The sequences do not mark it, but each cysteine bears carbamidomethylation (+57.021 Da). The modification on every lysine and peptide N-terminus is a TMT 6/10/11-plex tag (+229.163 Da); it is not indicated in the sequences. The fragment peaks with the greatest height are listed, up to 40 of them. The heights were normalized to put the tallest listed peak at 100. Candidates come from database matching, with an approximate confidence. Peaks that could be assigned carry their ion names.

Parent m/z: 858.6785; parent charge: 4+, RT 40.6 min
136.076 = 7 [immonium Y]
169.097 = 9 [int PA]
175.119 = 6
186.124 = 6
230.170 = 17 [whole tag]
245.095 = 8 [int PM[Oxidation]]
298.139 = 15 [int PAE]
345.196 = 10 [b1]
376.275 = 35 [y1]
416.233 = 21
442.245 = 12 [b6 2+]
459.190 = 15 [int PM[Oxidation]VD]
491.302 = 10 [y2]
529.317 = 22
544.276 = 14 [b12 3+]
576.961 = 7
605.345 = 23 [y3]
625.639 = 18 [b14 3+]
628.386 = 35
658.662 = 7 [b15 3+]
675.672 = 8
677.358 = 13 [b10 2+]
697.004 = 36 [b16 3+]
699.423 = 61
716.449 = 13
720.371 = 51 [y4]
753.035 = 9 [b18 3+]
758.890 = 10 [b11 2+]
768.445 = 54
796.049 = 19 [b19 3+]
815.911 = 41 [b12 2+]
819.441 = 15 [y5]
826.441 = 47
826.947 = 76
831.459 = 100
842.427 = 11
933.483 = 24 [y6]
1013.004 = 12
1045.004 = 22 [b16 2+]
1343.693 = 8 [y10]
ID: DGRPLDYLGHYNPM[Oxidation]VDPAEINVDNDK
Certainty: 0.99
Mods: oxidation on M14 | Monoisotopic mass: 3430.6869 Da | Precursor error: -0.6 ppm | Intensity explained: 48% | Bond coverage: 16 of 25 | From protein: Small ribosomal subunit protein bS16 (rpsP, A0A6P1ZKR2) | Neutral mass: 3430.685 Da | Order taken from the database: G2-D6, Y7-H10, P13-M14, P17-A18

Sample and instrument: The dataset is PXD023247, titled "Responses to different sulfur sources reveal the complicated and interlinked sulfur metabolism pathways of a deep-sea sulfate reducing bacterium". The sample was obtained from Oceanidesulfovibrio marinus. The sample: run type: fraction series; strain: CS1; material: cells. Protein digestion was performed with trypsin. Fragmentation: HCD; instrument: Q Exactive Plus.